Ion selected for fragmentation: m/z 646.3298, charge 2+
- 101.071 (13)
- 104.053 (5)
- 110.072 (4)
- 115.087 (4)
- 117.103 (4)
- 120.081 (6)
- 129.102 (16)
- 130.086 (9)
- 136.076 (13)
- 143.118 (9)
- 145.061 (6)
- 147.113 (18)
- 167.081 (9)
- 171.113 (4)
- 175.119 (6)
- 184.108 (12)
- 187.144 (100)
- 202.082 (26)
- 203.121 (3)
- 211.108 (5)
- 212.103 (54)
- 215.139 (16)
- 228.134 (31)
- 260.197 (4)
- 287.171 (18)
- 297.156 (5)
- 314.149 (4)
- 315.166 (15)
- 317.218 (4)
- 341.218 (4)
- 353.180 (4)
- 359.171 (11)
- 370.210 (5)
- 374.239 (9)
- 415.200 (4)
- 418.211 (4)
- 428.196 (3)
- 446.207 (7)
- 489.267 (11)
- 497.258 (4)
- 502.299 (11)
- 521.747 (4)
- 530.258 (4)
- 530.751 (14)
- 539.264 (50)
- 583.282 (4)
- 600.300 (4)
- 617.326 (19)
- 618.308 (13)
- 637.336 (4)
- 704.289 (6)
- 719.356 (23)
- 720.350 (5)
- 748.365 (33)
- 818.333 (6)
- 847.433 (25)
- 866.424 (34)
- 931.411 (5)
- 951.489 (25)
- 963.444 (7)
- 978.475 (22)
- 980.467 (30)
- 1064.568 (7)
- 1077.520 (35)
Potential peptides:
1) TLPNFTEDNIK (0.99)
Mods: none
Mass error: -0.4 ppm
Species: Myxococcus xanthus
Neutral mass: 1290.645 Da
Order taken from the database: T1-L2
Ions assigned:
- 101.071 (13) ?
- 104.053 (5) ?
- 110.072 (4) ?
- 115.087 (4) ?
- 117.103 (4) ?
- 120.081 (6) imm F
- 129.102 (16) y1-18
- 130.086 (9) y1-17
- 136.076 (13) ?
- 143.118 (9) ?
- 145.061 (6) ?
- 147.113 (18) y1
- 167.081 (9) ?
- 171.113 (4) ?
- 175.119 (6) ?
- 184.108 (12) int. PN-28
- 187.144 (100) a2
- 202.082 (26) ?
- 203.121 (3) ?
- 211.108 (5) ?
- 212.103 (54) int. PN
- 215.139 (16) b2
- 228.134 (31) int. NI
- 260.197 (4) y2
- 287.171 (18) ?
- 297.156 (5) ?
- 314.149 (4) ?
- 315.166 (15) ?
- 317.218 (4) ?
- 341.218 (4) ?
- 353.180 (4) ?
- 359.171 (11) int. PNF
- 370.210 (5) ?
- 374.239 (9) y3
- 415.200 (4) ?
- 418.211 (4) ?
- 428.196 (3) ?
- 446.207 (7) ?
- 489.267 (11) y4
- 497.258 (4) ?
- 502.299 (11) ?
- 521.747 (4) ?
- 530.258 (4) y9-18^2+
- 530.751 (14) y9-17^2+
- 539.264 (50) y9^2+
- 583.282 (4) ?
- 600.300 (4) y5-18
- 617.326 (19) ?
- 618.308 (13) y5
- 637.336 (4) ?
- 704.289 (6) int. PNFTED
- 719.356 (23) y6
- 720.350 (5) ?
- 748.365 (33) ?
- 818.333 (6) ?
- 847.433 (25) ?
- 866.424 (34) y7
- 931.411 (5) ?
- 951.489 (25) ?
- 963.444 (7) y8-17
- 978.475 (22) ?
- 980.467 (30) y8
- 1064.568 (7) ?
- 1077.520 (35) y9

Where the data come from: Taxonomy: Myxococcus xanthus DK 1622. Digested with trypsin. Run on Q Exactive.